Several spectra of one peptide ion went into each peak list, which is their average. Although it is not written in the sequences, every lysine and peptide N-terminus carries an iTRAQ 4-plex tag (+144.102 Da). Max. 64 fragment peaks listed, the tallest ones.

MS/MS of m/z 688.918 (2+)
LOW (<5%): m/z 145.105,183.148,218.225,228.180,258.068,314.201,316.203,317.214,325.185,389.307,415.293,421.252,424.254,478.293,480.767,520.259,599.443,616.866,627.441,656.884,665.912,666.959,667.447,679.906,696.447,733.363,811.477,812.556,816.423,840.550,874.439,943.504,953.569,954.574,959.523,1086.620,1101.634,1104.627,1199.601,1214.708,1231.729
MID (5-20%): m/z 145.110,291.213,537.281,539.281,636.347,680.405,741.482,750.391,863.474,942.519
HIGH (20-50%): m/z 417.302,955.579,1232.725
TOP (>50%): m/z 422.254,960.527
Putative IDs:
* KPLNVDMK (99%)
Intensity explained: 78%; Backbone bonds with an ion: 7 of 7; Order not fixed by the main ion series: none
Fragment assignments: 291.213: y1, 422.254: y2, 537.281: y3, 636.347: y4, 750.391: y5, 863.474: y6, 960.527: y7, 480.767: y7^2, 417.302: b1, 627.441: b3, 741.482: b4, 840.550: b5, 955.579: b6, 478.293: b6^2, 1086.620: b7, 520.259: y3-NH3, 733.363: y5-NH3, 942.519: y7-H2O, 943.504: y7-NH3, 389.307: a1, 599.443: a3, 812.556: a5, 679.906: precursor-H2O^2, 680.405: precursor-NH3^2, 325.185: PLN internal, 424.254: PLNV internal, 539.281: PLNVD internal, 145.110: intact tag

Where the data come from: Source species: Plasmodium falciparum. Dissociation method: HCD.